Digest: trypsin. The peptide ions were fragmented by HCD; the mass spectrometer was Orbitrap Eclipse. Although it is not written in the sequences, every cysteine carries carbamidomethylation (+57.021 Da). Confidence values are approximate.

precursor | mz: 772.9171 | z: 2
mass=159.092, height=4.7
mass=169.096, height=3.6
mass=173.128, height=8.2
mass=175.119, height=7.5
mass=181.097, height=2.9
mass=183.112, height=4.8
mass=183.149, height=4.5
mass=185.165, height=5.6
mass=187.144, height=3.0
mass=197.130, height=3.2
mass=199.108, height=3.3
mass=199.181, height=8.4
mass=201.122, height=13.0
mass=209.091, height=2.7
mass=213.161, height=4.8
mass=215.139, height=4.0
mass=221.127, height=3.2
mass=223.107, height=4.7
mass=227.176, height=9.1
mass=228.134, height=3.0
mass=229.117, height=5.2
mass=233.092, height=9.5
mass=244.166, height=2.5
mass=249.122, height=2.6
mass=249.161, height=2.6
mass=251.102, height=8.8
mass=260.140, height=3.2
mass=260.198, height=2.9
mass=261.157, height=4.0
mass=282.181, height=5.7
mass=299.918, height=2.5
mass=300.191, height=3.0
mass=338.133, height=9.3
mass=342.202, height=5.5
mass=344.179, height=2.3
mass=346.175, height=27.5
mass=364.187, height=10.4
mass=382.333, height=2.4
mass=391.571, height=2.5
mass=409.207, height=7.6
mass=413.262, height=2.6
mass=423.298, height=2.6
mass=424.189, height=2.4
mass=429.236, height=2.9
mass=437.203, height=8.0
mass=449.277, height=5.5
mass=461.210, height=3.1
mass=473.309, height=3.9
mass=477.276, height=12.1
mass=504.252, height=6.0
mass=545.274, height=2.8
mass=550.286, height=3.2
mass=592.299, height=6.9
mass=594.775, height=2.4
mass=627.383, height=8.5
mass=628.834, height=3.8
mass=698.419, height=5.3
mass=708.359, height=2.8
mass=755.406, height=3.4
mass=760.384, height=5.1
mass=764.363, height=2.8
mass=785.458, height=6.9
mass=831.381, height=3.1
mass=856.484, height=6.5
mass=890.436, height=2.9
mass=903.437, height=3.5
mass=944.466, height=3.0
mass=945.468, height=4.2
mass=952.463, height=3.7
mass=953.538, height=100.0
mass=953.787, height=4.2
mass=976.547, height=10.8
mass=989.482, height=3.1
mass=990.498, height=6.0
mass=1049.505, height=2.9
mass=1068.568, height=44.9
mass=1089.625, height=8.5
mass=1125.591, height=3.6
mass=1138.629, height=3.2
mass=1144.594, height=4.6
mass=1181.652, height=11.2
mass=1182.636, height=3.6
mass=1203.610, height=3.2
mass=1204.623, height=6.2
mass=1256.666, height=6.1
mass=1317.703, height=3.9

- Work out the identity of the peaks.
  {"y1": 175.12, "y5": 627.38, "y6": 698.42, "y7": 785.46, "y8": 856.48, "y9": 953.54, "y10": 1068.57, "y11": 1181.65, "b2": 251.10, "b3": 364.19, "b4": 477.28, "b5": 592.30, "b7": 760.38, "b2-H2O": 233.09, "b3-H2O": 346.18, "a2": 223.11, "a4": 449.28, "int(PA)": 169.10, "int(SL-CO)": 173.13, "int(SL-H2O)": 183.11, "int(LI-CO)": 199.18, "int(SL)": 201.12, "int(LI)": 227.18, "int(ID)": 229.12, "int(LID)": 342.20, "int(SLID)": 429.24}

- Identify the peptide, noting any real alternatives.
  YSLIDPASAPELLR (secure, 99%)

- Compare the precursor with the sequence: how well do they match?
  The deviation from the calculated m/z of 772.9196 is -3.2 ppm.

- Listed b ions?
  b2, b3, b4, b5 and b7.

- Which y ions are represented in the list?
  y1, y5, y6, y7, y8, y9, y10 and y11.